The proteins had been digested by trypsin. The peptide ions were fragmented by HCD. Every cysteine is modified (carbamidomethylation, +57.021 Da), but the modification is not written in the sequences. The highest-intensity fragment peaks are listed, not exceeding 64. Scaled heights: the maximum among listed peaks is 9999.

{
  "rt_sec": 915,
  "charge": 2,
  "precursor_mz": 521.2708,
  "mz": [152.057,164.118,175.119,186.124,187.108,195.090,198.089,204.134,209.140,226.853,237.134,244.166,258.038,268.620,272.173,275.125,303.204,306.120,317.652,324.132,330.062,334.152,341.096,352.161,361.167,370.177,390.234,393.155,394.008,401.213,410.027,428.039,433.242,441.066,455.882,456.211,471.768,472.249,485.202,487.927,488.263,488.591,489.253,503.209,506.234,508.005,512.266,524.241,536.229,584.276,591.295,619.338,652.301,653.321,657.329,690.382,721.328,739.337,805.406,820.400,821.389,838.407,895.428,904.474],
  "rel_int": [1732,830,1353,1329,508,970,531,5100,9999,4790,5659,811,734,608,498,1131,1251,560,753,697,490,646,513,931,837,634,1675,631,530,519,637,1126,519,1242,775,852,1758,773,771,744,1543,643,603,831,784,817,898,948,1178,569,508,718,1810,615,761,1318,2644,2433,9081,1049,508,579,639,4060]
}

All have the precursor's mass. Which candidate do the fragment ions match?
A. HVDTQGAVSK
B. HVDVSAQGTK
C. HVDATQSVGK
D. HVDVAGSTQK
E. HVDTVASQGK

Answer: C

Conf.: 0.99
Fragment matches: 186.124 (y2-H2O), 187.108 (y2-NH3), 204.134 (y2), 209.140 (a2), 237.134 (b2), 303.204 (y3), 317.652 (b6-H2O++), 334.152 (b3-H2O), 352.161 (b3), 361.167 (b7-H2O++), 390.234 (y4), 506.234 (b5-H2O), 512.266 (parent-H2O++), 619.338 (y6), 652.301 (b6), 690.382 (y7), 721.328 (b7-H2O), 739.337 (b7), 805.406 (y8), 820.400 (b8-H2O), 838.407 (b8), 895.428 (b9), 904.474 (y9)